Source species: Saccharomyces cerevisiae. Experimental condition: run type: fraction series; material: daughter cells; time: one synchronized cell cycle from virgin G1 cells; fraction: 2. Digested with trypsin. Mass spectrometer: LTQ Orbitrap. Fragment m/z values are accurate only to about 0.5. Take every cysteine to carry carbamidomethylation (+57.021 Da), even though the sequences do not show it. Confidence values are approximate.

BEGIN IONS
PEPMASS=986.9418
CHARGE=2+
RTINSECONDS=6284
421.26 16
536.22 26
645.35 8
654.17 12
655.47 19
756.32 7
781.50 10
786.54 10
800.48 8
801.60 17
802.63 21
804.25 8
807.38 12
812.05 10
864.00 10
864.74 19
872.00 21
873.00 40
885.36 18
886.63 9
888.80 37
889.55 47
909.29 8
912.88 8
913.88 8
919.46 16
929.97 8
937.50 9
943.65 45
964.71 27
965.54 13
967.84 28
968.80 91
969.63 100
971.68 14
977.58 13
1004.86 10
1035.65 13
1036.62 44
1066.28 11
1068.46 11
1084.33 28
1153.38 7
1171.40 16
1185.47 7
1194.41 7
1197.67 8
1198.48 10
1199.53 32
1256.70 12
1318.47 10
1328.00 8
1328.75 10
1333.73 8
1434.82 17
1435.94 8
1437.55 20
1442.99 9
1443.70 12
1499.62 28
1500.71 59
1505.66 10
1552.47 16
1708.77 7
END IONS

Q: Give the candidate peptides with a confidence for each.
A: VEMIGDEYFSFLDNCK[+6.0201] [secure, 99%]

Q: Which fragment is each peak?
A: {"645.35": "b6", "655.47": "y5", "756.32": "b7-H2O", "802.63": "y6", "807.38": "y13²⁺", "873.00": "y14²⁺", "889.55": "y7", "919.46": "b8-H2O", "937.50": "b8", "1036.62": "y8", "1084.33": "b9", "1171.40": "b10", "1199.53": "y9", "1318.47": "b11", "1328.75": "y10", "1443.70": "y11", "1500.71": "y12"}

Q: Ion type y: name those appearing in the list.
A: y5, y6, y7, y8, y9, y10, y11, y12, y13 and y14.

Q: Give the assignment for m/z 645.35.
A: m/z 645.35 is b6: the first 6 residues (VEMIGD), charge 1+.

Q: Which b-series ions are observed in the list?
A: b6, b8, b9, b10 and b11.